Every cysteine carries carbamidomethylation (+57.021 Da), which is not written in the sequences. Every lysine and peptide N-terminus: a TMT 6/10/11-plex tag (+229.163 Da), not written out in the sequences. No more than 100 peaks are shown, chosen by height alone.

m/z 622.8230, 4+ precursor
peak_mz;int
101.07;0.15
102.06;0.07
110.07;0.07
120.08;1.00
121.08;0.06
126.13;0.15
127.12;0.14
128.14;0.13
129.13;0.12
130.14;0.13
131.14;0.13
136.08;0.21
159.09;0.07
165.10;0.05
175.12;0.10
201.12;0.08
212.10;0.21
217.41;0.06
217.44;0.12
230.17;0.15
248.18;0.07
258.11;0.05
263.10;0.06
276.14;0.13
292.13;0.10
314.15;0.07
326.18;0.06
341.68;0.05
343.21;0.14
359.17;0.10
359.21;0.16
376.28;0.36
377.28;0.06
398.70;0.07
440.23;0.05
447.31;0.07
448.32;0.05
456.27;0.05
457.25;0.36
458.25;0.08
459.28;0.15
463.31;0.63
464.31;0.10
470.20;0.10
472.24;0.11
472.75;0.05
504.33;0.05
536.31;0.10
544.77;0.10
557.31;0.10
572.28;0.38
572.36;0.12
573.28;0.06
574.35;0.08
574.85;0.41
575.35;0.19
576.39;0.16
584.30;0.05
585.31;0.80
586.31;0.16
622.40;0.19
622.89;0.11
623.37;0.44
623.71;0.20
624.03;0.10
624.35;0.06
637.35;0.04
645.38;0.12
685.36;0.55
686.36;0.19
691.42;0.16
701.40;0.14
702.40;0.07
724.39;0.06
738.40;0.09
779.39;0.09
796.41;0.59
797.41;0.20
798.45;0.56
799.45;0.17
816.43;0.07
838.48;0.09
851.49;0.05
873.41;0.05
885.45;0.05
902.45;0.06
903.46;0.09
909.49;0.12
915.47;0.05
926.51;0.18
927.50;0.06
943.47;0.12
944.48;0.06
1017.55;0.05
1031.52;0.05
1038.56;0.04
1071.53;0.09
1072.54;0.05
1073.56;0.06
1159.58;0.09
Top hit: QTIEN(+0.98)SQGAYQEAFDISK - confident, 99%
Modified residues: deamidation on N5
Formula: C103[13C]8H172N24[15N]2O38
Theoretical neutral mass: 2487.2535 Da
Share of listed intensity explained: 33%
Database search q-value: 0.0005
Protein's organism: Rattus norvegicus
Peak labels:
120.08 → imm(F)
463.31 → y2
376.28 → y1
136.08 → imm(Y)
691.42 → y4
576.39 → y3
101.07 → imm(Q)
459.28 → b2
126.13 → reporter ion
230.17 → intact tag
701.40 → b4
127.12 → reporter ion
131.14 → reporter ion
128.14 → reporter ion
130.14 → reporter ion
129.13 → reporter ion
572.36 → b3
292.13 → internal GAY
464.31 → y2+i
903.46 → b6
1159.58 → b9
838.48 → y5
102.06 → imm(E)
702.40 → b4+i
816.43 → b5
121.08 → imm(F)+i
377.28 → y1+i
1031.52 → b7
885.45 → b6-H2O
1038.56 → y7

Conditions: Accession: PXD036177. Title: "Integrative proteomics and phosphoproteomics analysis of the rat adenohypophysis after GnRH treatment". The sample originates from Rattus norvegicus. Recorded for this sample: material: adenohypophysis; multiplexed conditions: negative control and GnRH (gonadorelin) treated. enzyme=trypsin. Data were collected with HCD fragmentation on Q Exactive HF.